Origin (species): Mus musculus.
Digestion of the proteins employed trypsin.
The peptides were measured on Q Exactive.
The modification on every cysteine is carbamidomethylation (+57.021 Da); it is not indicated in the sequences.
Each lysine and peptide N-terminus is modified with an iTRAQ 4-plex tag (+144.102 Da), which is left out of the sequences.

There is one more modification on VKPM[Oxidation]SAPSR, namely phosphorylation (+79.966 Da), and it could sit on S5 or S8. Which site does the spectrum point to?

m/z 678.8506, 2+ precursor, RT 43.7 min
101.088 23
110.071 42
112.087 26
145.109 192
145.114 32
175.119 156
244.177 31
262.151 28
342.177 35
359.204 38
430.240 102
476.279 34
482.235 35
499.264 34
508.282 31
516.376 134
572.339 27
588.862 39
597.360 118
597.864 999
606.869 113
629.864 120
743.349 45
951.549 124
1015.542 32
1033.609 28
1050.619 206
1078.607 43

S5 is the site: VKPM[Oxidation]S[Phospho]APSR. Fits S5, not S8: y(2) at 262.151, y(3) at 359.204 and y(4) at 430.240.

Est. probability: 0.99
Annotated peaks: 175.119 (y(1)) | 262.151 (y(2)) | 359.204 (y(3)) | 430.240 (y(4)) | 244.177 (b(1)) | 516.376 (b(2)) | 342.177 (y(3)-17) | 499.264 (y(5)-98) | 743.349 (y(7)-98) | 1015.542 (y(8)-98) | 508.282 (y(8)-98^2) | 629.864 (precursor-98^2) | 112.087 (imm(R-17)) | 145.109 (intact tag)